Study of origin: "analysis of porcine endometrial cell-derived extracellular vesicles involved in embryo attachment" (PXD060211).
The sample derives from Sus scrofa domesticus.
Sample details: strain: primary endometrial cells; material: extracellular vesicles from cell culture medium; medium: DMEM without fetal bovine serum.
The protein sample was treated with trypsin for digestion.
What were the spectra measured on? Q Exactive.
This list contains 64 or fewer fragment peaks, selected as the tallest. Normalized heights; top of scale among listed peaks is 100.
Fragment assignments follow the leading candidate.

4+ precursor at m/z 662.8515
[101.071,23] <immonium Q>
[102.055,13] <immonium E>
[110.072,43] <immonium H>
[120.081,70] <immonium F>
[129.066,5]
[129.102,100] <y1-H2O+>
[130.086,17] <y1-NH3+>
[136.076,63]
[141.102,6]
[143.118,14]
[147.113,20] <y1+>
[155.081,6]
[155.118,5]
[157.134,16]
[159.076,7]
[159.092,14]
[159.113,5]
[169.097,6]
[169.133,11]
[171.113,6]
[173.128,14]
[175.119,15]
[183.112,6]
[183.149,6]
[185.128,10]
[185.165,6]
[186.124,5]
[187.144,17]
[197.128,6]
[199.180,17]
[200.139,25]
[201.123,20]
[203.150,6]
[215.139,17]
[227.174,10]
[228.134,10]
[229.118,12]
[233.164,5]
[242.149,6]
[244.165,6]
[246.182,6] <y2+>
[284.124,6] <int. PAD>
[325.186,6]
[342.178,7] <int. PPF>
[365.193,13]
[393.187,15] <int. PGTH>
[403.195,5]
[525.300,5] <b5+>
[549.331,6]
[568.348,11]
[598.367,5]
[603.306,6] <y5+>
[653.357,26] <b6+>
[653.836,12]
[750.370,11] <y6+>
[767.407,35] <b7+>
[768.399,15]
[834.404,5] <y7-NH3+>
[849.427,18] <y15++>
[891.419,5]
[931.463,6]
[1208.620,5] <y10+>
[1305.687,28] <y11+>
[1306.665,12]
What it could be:
* KPADLQNLAPGTHPPFITFNNEVK - 90%
Monoisotopic mass: 2647.3758 Da | Precursor error: +0.4 ppm | Matched intensity: 49% | Bond coverage: 10 of 23 | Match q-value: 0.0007 | Taxon: Sus scrofa | Stretches of unproven order: K1-L5, L8-A9, P10-H13, P15-T18, N20-E22